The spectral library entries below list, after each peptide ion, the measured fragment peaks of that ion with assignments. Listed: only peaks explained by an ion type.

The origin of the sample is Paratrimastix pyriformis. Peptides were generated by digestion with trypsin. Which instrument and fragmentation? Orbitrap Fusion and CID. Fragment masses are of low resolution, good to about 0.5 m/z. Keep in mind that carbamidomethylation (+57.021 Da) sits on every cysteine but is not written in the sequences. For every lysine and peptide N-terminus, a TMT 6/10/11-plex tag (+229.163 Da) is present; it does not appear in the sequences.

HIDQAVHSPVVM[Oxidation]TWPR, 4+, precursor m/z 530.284
272.23 = 14 [y2]
298.27 = 15 [b3++]
367.26 = 9 [b1]
403.49 = 17 [y6++ or y10-H2O+++]
458.25 = 12 [y3]
459.23 = 4 [y3 iso1]
462.33 = 4 [b2-H2O]
471.92 = 14 [b11+++]
480.42 = 3 [b2]
501.28 = 10 [y8++]
515.86 = 15 [b7++]
559.48 = 71 [y4 or b8++]
595.28 = 7 [b3]
657.57 = 100 [b10++]
688.32 = 12 [y5-H2O]
707.10 = 87 [b11++]
780.45 = 7 [b12++]
787.39 = 5 [y6-H2O]
Probability correct: 0.99

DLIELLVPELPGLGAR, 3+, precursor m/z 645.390
345.11 = 3 [b1]
455.17 = 57 [y9++]
463.79 = 57 [b6++]
504.85 = 8 [y10++]
513.38 = 66 [b7++]
570.20 = 15 [y6]
626.40 = 7 [b9++]
683.08 = 13 [b10++]
813.41 = 20 [b5]
816.52 = 3 [b13++]
909.49 = 100 [y9]
910.44 = 18 [y9 iso1]
926.57 = 18 [b6]
1025.76 = 24 [b7]
1026.79 = 9 [b7 iso1]
Probability correct: 0.99

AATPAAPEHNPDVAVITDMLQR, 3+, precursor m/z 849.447
372.40 = 5 [b2]
473.22 = 16 [b3]
538.25 = 38 [b9++]
547.17 = 17 [y4]
570.31 = 5 [b4]
595.32 = 100 [b10++]
641.28 = 21 [b5]
662.18 = 6 [y5]
701.23 = 19 [b12++]
712.33 = 57 [b6]
713.44 = 12 [b6 iso1]
736.67 = 15 [y13++]
750.67 = 17 [b13++]
763.22 = 14 [y6]
764.30 = 7 [y6 iso1]
786.79 = 20 [b14++]
805.06 = 21 [y14++]
835.86 = 12 [b15++]
876.45 = 28 [y7]
892.51 = 8 [b16++]
917.88 = 28 [y16++]
938.41 = 29 [b8]
939.37 = 7 [b8 iso1]
975.50 = 17 [y8]
976.60 = 5 [y8 iso1]
1000.56 = 14 [b18++]
1037.85 = 5 [y19++]
1046.53 = 26 [y9]
1075.77 = 8 [b9]
1145.65 = 17 [y10]
1146.51 = 5 [y10 iso1]
1357.80 = 100 [y12]
1358.75 = 26 [y12 iso1]
1471.78 = 16 [y13]
1472.78 = 6 [y13 iso1]
Probability correct: 0.99

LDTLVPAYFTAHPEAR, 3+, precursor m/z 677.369
246.24 = 12 [y2]
305.22 = 3 [y5++]
455.30 = 4 [y4-NH3]
458.30 = 5 [b2]
464.70 = 6 [y8++]
472.23 = 35 [y4]
473.13 = 2 [y4 iso1]
546.23 = 10 [y9++]
551.76 = 9 [b8++]
559.27 = 9 [b3]
609.33 = 25 [y5]
610.47 = 4 [y5 iso1]
630.36 = 50 [y11++]
654.36 = 8 [b4-H2O]
771.45 = 100 [b5]
779.95 = 21 [b12++]
781.36 = 24 [y7]
786.86 = 4 [y14++]
892.88 = 25 [b14++]
928.59 = 27 [y8 or b15++]
939.77 = 22 [b7]
1091.60 = 7 [y9]
1102.75 = 8 [b8]
1259.77 = 10 [y11]
1421.82 = 7 [b11]
Probability correct: 0.99